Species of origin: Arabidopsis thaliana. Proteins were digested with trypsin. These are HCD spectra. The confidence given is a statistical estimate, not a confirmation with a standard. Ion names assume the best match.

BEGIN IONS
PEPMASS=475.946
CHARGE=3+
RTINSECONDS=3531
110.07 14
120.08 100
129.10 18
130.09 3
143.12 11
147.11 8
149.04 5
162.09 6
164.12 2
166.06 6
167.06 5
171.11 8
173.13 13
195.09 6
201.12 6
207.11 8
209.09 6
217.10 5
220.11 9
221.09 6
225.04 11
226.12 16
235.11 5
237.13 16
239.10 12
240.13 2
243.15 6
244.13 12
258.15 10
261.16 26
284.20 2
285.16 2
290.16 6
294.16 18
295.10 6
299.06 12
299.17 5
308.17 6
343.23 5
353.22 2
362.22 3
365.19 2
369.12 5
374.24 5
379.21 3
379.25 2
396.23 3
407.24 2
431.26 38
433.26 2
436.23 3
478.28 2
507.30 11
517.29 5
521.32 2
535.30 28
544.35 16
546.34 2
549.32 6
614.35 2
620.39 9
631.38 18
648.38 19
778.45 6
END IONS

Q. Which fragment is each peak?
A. 110.07 = Imm-H; 120.08 = Imm-F; 129.10 = y1-H2O; 130.09 = y1-NH3; 143.12 = int GL-CO; 147.11 = y1; 171.11 = int GL; 173.13 = int SL-CO; 195.09 = int HG; 201.12 = int SL; 207.11 = int FS-CO; 217.10 = int FS-H2O; 235.11 = int FS; 237.13 = b2; 240.13 = int SLG-H2O; 243.15 = y2-H2O; 244.13 = y2-NH3; 258.15 = int SLG; 261.16 = y2; 284.20 = int LGL; 294.16 = b3; 299.17 = int GLAG; 308.17 = int HGL; 374.24 = y3; 379.21 = int HGLA; 407.24 = b4; 431.26 = y4; 478.28 = b5; 507.30 = a6; 517.29 = b6-H2O; 535.30 = b6; 544.35 = y5; 614.35 = y6-NH3; 620.39 = a7; 631.38 = y6; 648.38 = b7; 778.45 = y7

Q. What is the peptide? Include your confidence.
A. VHGLAGIFSLGLNK, probability 99%